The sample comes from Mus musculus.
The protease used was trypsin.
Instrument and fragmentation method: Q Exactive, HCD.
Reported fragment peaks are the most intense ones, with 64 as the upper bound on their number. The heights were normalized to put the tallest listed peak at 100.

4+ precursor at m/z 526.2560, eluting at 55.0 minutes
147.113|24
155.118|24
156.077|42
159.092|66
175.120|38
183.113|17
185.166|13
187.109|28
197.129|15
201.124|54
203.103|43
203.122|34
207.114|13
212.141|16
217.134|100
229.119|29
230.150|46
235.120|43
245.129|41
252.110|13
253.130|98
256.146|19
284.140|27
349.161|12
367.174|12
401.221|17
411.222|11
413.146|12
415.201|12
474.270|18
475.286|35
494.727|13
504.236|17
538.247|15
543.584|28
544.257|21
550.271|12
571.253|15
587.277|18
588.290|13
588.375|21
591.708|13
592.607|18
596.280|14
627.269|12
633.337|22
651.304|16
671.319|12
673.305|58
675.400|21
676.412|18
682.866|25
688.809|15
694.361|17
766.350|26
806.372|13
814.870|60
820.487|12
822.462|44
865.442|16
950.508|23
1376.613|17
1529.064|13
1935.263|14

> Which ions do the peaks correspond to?
  156.077 y1
  253.130 y2
  367.174 y3
  504.236 y4
  651.304 y5
  865.442 y7
  587.277 y10++
  673.305 y12++
  766.350 y13++
  814.870 y14++
  543.584 y14+++
  592.607 y15+++
  230.150 b2
  474.270 b4
  235.120 y2-H2O
  349.161 y3-H2O
  806.372 y14-NH3++
  212.141 b2-H2O
  159.092 imm W

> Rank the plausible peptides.
TKPFPWGDGNHTLFHNPH
Probability: 99%
Also possible: none